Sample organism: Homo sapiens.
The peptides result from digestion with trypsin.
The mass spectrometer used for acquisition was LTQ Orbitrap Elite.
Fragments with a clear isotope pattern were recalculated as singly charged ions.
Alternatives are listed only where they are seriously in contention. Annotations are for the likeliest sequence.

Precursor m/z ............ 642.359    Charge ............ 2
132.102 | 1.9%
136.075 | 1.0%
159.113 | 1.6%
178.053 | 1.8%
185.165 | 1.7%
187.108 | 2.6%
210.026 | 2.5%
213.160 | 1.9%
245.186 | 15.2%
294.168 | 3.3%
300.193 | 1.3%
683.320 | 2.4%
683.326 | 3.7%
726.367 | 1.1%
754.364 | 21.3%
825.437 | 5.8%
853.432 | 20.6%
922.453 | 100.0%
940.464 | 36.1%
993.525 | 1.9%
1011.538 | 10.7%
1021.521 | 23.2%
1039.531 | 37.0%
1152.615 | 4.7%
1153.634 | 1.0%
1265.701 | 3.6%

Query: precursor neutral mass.
The calculation (m/z − 1.00728) × 2 returns 1282.703 Da.

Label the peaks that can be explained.
132.10	y1
245.19	y2
294.17	b2
683.33	b5
754.36	b6
853.43	b7
940.46	b8
1039.53	b9
1152.62	b10
922.45	b8-H2O
1021.52	b9-H2O
726.37	a6
825.44	a7
1011.54	a9
159.11	VS-CO internal
185.17	VL-CO internal
187.11	VS internal
213.16	VL internal
300.19	SVL internal
136.08	immonium Y

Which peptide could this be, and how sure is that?
RHPEYAVSVLL [99%]

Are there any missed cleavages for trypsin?
Cleavage was missed after R1, for a total of 1.